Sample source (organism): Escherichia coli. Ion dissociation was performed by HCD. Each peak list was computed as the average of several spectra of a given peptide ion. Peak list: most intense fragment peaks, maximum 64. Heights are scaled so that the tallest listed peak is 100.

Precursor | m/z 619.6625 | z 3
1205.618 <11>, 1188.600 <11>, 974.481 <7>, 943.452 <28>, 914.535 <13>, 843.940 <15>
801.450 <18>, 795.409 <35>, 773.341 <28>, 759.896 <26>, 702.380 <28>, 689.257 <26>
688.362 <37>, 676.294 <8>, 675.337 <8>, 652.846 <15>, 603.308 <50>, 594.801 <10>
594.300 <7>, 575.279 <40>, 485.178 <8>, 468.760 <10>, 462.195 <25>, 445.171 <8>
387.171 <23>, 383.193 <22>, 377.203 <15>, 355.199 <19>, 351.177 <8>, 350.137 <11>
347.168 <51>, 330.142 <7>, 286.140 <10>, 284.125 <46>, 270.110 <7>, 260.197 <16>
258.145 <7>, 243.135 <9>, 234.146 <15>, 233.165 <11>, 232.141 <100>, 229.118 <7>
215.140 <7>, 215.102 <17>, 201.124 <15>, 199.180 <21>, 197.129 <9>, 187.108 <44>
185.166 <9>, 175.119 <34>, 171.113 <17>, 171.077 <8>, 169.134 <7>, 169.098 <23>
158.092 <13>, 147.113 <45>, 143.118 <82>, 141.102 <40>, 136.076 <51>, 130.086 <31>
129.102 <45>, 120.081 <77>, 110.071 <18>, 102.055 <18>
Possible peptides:
1. GLPADVVPGDILLLDDGR, carrying a sodium ion in place of a proton (+21.982 Da) at an undetermined site (99%)
Assignments: 141.102 int. PA-CO; 143.118 a2; 158.092 y1-NH3; 169.098 int. PA; 169.134 int. VP-CO; 171.113 b2; 175.119 y1; 187.108 int. DV-CO; 197.129 int. VP; 201.124 int. LD-CO; 215.102 int. DV; 229.118 int. LD; 232.141 y2; 284.125 int. PAD; 286.140 int. ADV; 330.142 y3-NH3; 347.168 y3; 383.193 int. PADV; 445.171 y4-NH3; 462.195 y4; 575.279 y5; 594.300 y11-H2O++; 594.801 y11-NH3++; 603.308 y11++; 652.846 y12++; 688.362 y6; 702.380 y13++; 759.896 y14++; 795.409 y15++; 801.450 y7; 843.940 y16++; 914.535 y8; 943.452 b10; 1205.618 y11